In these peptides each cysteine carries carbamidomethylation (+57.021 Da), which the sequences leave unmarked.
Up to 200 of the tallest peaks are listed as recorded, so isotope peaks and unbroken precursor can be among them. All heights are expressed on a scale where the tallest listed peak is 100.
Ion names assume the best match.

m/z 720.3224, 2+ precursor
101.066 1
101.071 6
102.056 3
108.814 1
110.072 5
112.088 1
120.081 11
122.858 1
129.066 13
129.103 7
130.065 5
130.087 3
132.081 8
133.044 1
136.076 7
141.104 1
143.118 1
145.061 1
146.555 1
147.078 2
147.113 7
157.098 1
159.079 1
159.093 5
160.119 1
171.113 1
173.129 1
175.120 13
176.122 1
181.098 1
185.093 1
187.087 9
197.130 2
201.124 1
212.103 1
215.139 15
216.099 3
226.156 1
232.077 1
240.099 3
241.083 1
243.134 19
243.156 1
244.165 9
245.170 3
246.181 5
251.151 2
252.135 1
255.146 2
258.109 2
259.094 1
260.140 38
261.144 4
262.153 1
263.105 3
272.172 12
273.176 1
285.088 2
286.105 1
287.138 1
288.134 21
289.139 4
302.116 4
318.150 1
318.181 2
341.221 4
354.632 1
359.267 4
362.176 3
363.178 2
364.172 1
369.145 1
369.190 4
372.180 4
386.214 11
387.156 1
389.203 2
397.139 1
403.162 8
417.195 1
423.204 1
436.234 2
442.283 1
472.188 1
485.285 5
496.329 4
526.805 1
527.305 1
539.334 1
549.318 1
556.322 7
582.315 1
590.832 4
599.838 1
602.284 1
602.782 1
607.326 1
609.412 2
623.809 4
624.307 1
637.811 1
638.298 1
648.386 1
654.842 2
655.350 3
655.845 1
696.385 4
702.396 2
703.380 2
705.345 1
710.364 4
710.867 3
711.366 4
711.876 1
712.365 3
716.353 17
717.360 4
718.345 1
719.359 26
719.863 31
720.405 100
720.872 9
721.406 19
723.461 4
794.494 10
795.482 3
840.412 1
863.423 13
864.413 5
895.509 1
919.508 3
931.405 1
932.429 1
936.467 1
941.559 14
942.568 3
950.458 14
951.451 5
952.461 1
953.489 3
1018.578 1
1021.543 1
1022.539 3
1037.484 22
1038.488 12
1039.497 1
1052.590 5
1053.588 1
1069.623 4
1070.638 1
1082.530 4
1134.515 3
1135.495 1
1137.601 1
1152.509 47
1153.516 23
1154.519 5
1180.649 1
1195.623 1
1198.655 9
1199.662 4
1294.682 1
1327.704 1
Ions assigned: y_1 = 175.12, y_2 = 272.17, y_3 = 386.21, y_4 = 485.29, y_5 = 556.32, y_6 = 716.35, y_7 = 863.42, y_8 = 950.46, y_9 = 1037.48, y_10 = 1152.51, b_2 = 288.13, b_3 = 403.16, y_2-17 = 255.15, y_3-17 = 369.19, y_10-17 = 1135.50, b_4-18 = 472.19, a_2 = 260.14, internal-AV-28 = 143.12, internal-AV = 171.11, internal-NP = 212.10, internal-CA = 232.08, internal-WD = 302.12, immonium R-17 = 112.09, immonium F = 120.08, immonium C(cam) = 133.04, immonium W = 159.09, y_1 M+1 = 176.12, a_2 M+1 = 261.14, y_2 M+1 = 273.18, b_2 M+1 = 289.14, y_6 M+1 = 717.36, y_9 M+1 = 1038.49, y_9 M+2 = 1039.50, y_10 M+1 = 1153.52, y_10 M+2 = 1154.52
ID: TWDSSFCAVNPR (almost certain)
Chemical formula: C62H90N18O20S
Source protein: Coronin-1C (CORO1C, Q9ULV4)
Organism: Homo sapiens
Stretches of unproven order: T1-W2

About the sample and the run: The sample comes from Homo sapiens. Sample conditions: run type: fraction series; strain: MHCC97H; material: cells; health: hepatocellular carcinoma; method: Q Exactive, data-dependent LC-MS/MS; fraction: fraction 7. Fragmentation mode: HCD.